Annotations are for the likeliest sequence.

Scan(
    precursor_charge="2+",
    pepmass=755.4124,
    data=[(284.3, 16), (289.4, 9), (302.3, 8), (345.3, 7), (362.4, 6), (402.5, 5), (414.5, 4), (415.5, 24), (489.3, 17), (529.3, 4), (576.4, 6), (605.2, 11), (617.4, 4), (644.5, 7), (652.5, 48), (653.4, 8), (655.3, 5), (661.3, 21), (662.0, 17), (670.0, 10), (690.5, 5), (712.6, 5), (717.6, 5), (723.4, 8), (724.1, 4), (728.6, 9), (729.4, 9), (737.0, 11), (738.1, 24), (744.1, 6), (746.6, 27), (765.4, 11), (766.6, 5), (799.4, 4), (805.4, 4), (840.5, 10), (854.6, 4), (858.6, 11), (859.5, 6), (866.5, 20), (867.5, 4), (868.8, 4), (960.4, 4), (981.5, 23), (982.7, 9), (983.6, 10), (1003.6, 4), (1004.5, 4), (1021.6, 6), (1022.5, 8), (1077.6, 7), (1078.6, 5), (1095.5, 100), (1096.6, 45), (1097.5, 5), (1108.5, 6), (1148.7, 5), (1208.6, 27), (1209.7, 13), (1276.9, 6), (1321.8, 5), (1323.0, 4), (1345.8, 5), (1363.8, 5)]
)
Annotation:
* 289.4 = y3 +AAK
* 402.5 = y4 +L
* 489.3 = y5 +S
* 652.5 = y6 +Y
* 765.4 = y7 +L
* 866.5 = y8 +T
* 981.5 = y9 +D
* 1095.5 = y10 +N
* 1208.6 = y11 +I
* 605.2 = y11^2
* 1321.8 = y12 +L
* 661.3 = y12^2
* 302.3 = b3 +STL
* 415.5 = b4 +I
* 529.3 = b5 +N
* 644.5 = b6 +D
* 858.6 = b8 +TL
* 1021.6 = b9 +Y
* 1108.5 = b10 +S
* 1363.8 = b13 +LAA
* 1077.6 = y10-H2O
* 284.3 = b3-H2O
* 840.5 = b8-H2O
* 1003.6 = b9-H2O
* 1004.5 = b9-NH3
* 1345.8 = b13-H2O
* 746.6 = precursor-H2O^2
* 653.4 = y6+i
* 859.5 = b8+i
* 867.5 = y8+i
* 982.7 = y9+i
* 1096.6 = y10+i
* 1209.7 = y11+i
* 1323.0 = y12+i
Peptide: STLINDTLYSLAAK
Chance of being right: 99%
Not ruled out: none in contention
Modifications: none
Elemental formula: C67H112N16O23
Calculated monoisotopic mass: 1508.8086 Da
Precursor error: +1.1 ppm
Measured neutral mass: 1508.810 Da
Stretches of unproven order: S1-T2

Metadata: The study covers Bathymodiolus thermophilus and Bathymodiolus azoricus. Experimental condition: material: gill tissue. Proteins were subjected to digestion with trypsin. Fragments were measured at unit resolution, so match them within 0.5 m/z.